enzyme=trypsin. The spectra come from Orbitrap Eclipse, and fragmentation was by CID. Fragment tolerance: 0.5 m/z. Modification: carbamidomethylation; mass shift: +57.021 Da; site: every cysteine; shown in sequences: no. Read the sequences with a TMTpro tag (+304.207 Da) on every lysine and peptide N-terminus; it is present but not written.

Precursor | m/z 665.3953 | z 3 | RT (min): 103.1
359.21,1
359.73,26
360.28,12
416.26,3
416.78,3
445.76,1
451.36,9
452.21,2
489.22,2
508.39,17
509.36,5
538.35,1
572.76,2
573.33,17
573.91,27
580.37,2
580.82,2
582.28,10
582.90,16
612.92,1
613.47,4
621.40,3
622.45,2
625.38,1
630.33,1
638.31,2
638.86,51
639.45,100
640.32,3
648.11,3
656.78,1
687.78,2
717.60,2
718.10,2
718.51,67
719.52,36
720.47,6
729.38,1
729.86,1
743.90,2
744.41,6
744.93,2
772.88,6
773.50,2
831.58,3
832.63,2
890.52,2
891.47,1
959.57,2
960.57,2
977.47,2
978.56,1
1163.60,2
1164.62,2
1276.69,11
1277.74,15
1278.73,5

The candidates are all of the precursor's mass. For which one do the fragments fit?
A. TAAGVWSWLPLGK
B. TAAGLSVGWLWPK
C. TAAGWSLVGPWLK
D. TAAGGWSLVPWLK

A, sequence TAAGVWSWLPLGK.

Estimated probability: 0.99
Fragment matches:
- 359.73: y4 2+
- 416.26: y5 2+
- 451.36: y1
- 452.21: y1 iso1
- 508.39: y2
- 573.33: b8-H2O 2+
- 582.28: b8 2+
- 621.40: y3
- 622.45: y3 iso1
- 638.86: b9 2+
- 718.51: y4
- 719.52: y4 iso1
- 744.41: b11 2+
- 831.58: y5
- 832.63: y5 iso1
- 890.52: b6
- 891.47: b6 iso1
- 1163.60: b8
- 1276.69: b9